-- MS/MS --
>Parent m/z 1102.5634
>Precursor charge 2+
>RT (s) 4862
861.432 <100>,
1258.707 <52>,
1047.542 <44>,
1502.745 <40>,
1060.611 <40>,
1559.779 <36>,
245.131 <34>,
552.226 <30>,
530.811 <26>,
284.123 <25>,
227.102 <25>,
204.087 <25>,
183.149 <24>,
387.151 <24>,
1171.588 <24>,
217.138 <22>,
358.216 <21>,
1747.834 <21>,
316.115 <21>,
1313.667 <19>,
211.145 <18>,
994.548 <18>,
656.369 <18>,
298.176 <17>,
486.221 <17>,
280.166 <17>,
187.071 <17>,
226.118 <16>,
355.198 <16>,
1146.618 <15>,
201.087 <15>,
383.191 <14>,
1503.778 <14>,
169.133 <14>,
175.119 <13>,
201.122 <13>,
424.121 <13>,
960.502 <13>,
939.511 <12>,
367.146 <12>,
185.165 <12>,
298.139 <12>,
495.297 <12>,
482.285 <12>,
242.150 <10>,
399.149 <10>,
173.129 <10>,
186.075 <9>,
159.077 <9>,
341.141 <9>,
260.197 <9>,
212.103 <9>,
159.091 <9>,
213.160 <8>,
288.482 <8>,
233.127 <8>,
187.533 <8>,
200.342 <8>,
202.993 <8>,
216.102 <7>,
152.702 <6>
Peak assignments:
| m/z | ion |
|---|---|
| 201.122 | y2-NH3+ |
| 217.138 | a2+ |
| 245.131 | b2+ |
| 358.216 | b3+ |
| 367.146 | y3+ |
| 552.226 | y5+ |
| 861.432 | y8+ |
| 960.502 | y9+ |
| 1047.542 | y10+ |
| 1502.745 | y14+ |
| 1559.779 | y15+ |
| 1747.834 | y17+ |
Candidate sequences:
1. LMLVGMGPQMVSVPLVNAC[Methylthio]AK | almost certain
Share of listed intensity explained: 34% | Backbone bonds with an ion: 10 of 20 | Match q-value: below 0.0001 | Precursor neutral mass: 2203.112 Da | Order not fixed by the main ion series: L1-M2, G5-M6, P8-V11, P14-V16, N17-A18, C19-K21

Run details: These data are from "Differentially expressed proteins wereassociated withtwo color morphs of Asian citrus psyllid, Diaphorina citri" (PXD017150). Derived from Diaphorina citri. Whole psyllids cryoground, TCA/acetone precipitation, urea/TEAB resuspension, DTT reduction, MMTS alkylation, trypsin digestion, MCX SPE cleanup; LC-MS/MS on a Q Exactive. For digestion, trypsin was used. Tandem mass spectra were obtained on Q Exactive.